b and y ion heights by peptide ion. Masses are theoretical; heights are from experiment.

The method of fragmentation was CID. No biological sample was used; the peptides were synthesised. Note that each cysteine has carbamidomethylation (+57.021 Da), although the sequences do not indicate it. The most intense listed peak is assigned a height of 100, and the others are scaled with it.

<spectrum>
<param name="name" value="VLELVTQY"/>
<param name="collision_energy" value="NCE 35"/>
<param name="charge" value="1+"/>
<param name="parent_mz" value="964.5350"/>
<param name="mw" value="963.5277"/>
<mz>310.140 342.202 411.187 455.286 510.256 554.355 623.340 655.403 752.383 783.461</mz>
<intensity>4 10 7 27 8 66 6 44 5 100</intensity>
<assignment>"y2" "b3" "y3" "b4" "y4" "b5" "y5" "b6" "y6" "b7"</assignment>
</spectrum>

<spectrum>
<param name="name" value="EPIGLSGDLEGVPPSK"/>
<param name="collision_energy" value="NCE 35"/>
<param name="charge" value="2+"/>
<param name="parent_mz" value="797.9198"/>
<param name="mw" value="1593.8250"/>
<mz>331.198 428.250 510.292 527.319 543.277 584.340 597.324 628.330 654.346 684.872 713.383 733.398 769.373 826.467 882.457 941.494 998.515 1011.499 1068.521 1085.547 1167.589 1198.631 1255.653</mz>
<intensity>6 100 3 1 3 6 2 2 1 4 8 3 6 3 1 4 13 2 1 29 30 2 5</intensity>
<assignment>"y3" "y4" "b5" "y5" "y11^2+" "y6" "b6" "y13^2+" "b7" "y14^2+" "y7" "y15^2+" "b8" "y8" "b9" "y9" "y10" "b10" "b11" "y11" "b12" "y12" "y13"</assignment>
</spectrum>

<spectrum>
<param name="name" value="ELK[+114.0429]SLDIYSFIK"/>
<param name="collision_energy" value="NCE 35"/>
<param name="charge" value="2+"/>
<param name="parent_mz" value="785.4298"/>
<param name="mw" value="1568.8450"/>
<mz>243.134 260.197 407.265 443.239 485.272 494.297 538.785 572.304 655.835 657.361 664.366 685.388 712.377 720.909 770.445 800.415 885.472 913.499 998.556 1076.562 1085.588 1163.594 1310.663 1327.726 1423.747</mz>
<intensity>2 4 8 6 33 29 1 4 6 43 100 5 2 9 22 2 44 6 25 5 100 3 2 3 5</intensity>
<assignment>"b2" "y2" "y3" "y7^2+" "b3" "y4" "b8^2+" "b4" "b10^2+" "y5" "y10^2+" "b5" "b11^2+" "y11^2+" "y6" "b6" "y7" "b7" "y8" "b8" "y9" "b9" "b10" "y10" "b11"</assignment>
</spectrum>

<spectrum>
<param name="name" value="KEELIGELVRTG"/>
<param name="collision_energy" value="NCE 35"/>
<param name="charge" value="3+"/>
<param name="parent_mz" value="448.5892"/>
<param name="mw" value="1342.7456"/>
<mz>177.087 216.632 273.174 307.181 333.188 335.692 337.695 366.206 387.187 400.213 422.748 432.257 456.755 500.271 506.290 543.811 545.341 584.340 613.356 634.864 670.377 674.383 731.405 799.420 912.504</mz>
<intensity>4 3 19 5 28 5 10 25 2 38 4 100 30 16 18 2 38 23 42 11 8 4 8 42 4</intensity>
<assignment>"y2" "y4^2+" "y5^2+" "b5^2+" "y3" "b6^2+" "y6^2+" "y7^2+" "b3" "b7^2+" "y8^2+" "y4" "b8^2+" "b4" "b9^2+" "y10^2+" "y5" "b10^2+" "b5" "b11^2+" "b6" "y6" "y7" "b7" "b8"</assignment>
</spectrum>